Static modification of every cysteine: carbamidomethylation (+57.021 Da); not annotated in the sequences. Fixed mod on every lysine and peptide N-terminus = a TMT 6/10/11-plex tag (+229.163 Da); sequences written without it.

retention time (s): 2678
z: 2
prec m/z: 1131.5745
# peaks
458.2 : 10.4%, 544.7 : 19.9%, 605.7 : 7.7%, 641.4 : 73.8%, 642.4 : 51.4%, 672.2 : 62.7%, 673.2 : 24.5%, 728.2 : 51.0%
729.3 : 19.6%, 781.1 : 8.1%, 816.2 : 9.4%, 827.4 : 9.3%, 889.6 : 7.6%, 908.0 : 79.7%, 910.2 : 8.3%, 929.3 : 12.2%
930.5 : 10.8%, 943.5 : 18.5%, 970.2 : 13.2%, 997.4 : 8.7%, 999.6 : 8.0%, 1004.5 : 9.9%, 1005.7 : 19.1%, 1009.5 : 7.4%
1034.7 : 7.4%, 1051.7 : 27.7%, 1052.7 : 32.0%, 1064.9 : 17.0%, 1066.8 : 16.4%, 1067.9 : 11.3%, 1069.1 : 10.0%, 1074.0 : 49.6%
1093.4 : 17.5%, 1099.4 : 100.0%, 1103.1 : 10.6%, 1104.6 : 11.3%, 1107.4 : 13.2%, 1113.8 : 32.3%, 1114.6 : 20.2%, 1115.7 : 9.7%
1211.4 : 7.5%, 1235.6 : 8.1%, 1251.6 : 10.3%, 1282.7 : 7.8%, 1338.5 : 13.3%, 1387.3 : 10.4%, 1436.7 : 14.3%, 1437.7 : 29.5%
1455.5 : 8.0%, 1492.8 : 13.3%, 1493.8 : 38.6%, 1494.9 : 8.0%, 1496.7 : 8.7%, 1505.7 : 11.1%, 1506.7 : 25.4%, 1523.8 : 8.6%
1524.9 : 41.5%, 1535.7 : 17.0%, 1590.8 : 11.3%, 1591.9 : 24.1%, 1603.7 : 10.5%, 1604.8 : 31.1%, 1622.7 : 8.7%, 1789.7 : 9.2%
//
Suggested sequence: VEVDGSLS[+79.9663]DSHVSPPAK (moderate, 75%); or VEVDGS[+79.9663]LSDSHVSPPAK (very weak, 25%)
Localization is not certain.
Protein: ATPase family AAA domain-containing protein 2B (ATAD2B, Q9ULI0)
Observed mass: 2261.134 Da
Peak labels (top candidate):
458.2	b2
641.4	y4
672.2	b4
673.2	b4+i
728.2	y5
816.2	b6
827.4	y6
929.3	b7
1034.7	y8-NH3
1051.7	y8
1211.4	b9
1235.6	y10-H3PO4
1436.7	b12-H3PO4
1492.8	y13-H3PO4
1523.8	b13-H3PO4
1590.8	y13
1603.7	b13-H2O

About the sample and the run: The origin of the sample is Homo sapiens. Proteins were proteolysed with trypsin. These are CID spectra acquired on Orbitrap Fusion Lumos. Fragment m/z values are accurate only to about 0.5.